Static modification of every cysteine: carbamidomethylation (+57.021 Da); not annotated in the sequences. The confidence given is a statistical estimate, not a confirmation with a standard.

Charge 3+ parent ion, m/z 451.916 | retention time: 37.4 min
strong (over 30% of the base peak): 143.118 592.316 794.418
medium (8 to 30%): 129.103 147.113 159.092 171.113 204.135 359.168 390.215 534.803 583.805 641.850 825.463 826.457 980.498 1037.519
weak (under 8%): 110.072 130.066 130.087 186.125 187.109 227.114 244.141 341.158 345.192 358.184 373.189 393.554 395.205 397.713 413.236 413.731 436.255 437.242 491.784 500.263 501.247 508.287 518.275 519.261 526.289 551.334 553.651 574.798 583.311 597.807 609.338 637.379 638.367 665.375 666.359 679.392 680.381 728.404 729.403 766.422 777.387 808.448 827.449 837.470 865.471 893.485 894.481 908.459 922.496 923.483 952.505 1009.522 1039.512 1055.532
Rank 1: AVN(+0.98)SRPPLQWGK (high)
Molecular formula: C61H96N18O17; Matched intensity: 70%; Species: Homo sapiens; Residues whose order the peaks leave open: S4-R5, P7-L8
Fragment annotation: 147.113 -> y1, 204.135 -> y2, 390.215 -> y3, 518.275 -> y4, 728.404 -> y6, 825.463 -> y7, 413.236 -> y7²⁺, 534.803 -> y9²⁺, 592.316 -> y10²⁺, 641.850 -> y11²⁺, 171.113 -> b2, 129.103 -> y1-H2O, 130.087 -> y1-NH3, 186.125 -> y2-H2O, 187.109 -> y2-NH3, 373.189 -> y3-NH3, 500.263 -> y4-H2O, 501.247 -> y4-NH3, 526.289 -> y9-NH3²⁺, 583.311 -> y10-H2O²⁺, 583.805 -> y10-NH3²⁺, 143.118 -> a2, 244.141 -> int SR, 341.158 -> int N(+0.98)SR-H2O, 359.168 -> int N(+0.98)SR, 436.255 -> int PPLQ, 159.092 -> immonium W

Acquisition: Taxon: Homo sapiens. Frag. method: HCD.